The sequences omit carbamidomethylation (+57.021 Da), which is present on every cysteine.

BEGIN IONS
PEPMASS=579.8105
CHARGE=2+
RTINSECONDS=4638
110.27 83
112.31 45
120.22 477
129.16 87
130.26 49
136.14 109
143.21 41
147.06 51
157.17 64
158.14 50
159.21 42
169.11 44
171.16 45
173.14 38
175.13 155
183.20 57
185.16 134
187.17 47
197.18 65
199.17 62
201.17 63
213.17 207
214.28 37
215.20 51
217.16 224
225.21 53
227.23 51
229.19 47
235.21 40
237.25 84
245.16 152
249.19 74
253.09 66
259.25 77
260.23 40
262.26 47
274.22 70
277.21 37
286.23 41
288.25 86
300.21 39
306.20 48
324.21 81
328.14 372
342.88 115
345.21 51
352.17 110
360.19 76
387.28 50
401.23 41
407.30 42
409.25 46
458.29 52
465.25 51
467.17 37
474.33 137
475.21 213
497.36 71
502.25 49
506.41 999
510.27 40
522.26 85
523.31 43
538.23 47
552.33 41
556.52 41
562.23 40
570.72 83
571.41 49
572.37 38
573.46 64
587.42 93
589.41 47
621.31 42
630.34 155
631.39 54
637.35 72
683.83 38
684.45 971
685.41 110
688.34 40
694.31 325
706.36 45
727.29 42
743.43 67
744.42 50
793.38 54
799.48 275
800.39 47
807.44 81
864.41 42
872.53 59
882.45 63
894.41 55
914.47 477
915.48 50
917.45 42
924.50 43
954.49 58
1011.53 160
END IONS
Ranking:
  FPDDPLSVLR | 99%
Modifications: none
Molecular formula: C53H83N13O16
Theoretical neutral mass: 1157.6081 Da
Explained intensity: 44%
Cleavages seen: 9 of 9
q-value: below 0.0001
Observed mass: 1157.606 Da
Fragment annotation:
157.17: y1-18
175.13: y1
217.16: a2
227.23: b2-18
245.16: b2
288.25: y2
342.88: y6^2
360.19: b3
387.28: y3
474.33: y4
475.21: b4
506.41: y9^2
570.72: precursor-18^2
587.42: y5
684.45: y6
799.48: y7
800.39: y7 13C
914.47: y8
915.48: y8 13C
1011.53: y9

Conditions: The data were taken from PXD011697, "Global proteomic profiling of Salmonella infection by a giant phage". The sample derives from Salmonella phage SPN3US. Conditions of this sample: material: cells; medium: M9CA medium with glucose. Cleaved with trypsin. Data were collected on Orbitrap Fusion Lumos. MS2 resolution: low (0.5 m/z tolerance).